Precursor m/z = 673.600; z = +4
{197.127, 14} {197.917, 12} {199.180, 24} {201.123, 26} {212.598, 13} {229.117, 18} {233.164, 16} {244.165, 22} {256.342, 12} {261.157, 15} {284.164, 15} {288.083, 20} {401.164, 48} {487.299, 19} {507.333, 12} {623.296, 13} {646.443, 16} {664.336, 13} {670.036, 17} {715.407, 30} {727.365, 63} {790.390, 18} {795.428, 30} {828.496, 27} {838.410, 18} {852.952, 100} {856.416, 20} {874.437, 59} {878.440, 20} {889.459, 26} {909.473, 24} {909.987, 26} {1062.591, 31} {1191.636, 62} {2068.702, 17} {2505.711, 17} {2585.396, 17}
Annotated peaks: y2 +PK at 244.165, y4 +SR at 487.299, y6 +DI at 715.407, y7 +L at 828.496, y9 +SF at 1062.591, y10 +E at 1191.636, y14^2 at 795.428, y15^2 +D at 852.952, y16^2 +I at 909.473, b7 at 727.365, b8 +F at 874.437, b8-H2O at 856.416, internal IS at 201.123, internal ID at 229.117, internal DGD at 288.083, internal IDGD at 401.164
ID: [Acetyl]-KTEPATGFIDGDLIESFLDISRPK (confidence 0.90)
Modifications: acetylation on the N-terminus | Elemental formula: C121H191N29O40 | Matched intensity: 63% | Bonds covered: 10 of 23 | Protein match: DNA damage-binding protein 1 (DDB1, Q16531) | Protein positions: 1081-1104 | Protein's organism: Homo sapiens | Order not fixed by the main ion series: K1-G7, G11-I14, S16-F17, D19-I20, S21-R22, P23-K24

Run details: Origin (species): Homo sapiens. Experimental condition: material: cultured cells; medium: RPMI 1640 with 10% fetal calf serum. enzyme=trypsin. Method used for fragmentation: HCD.